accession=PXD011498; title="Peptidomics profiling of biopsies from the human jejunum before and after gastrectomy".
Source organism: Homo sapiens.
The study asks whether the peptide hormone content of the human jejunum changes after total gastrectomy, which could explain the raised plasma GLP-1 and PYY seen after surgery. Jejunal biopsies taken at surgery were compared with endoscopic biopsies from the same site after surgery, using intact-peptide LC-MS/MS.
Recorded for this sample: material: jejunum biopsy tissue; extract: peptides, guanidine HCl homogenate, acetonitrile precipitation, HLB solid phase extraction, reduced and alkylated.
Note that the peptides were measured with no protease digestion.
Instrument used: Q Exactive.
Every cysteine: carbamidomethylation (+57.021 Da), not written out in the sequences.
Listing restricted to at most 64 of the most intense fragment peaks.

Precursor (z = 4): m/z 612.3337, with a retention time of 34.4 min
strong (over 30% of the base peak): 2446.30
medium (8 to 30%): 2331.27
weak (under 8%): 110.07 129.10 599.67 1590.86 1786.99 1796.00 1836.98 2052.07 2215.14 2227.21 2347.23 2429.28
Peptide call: DSSRASLTRVHRQAYARLYPV
Confidence in the match: 60%
Other contenders: another sequence or form (prob. 40%)
Measured neutral mass: 2445.306 Da
Fragment assignments:
ion	m/z
p	2446.30
y20	2331.27
b19-NH3	2215.14
y19-NH3	2227.21
b18-NH3	2052.07
H immonium	110.07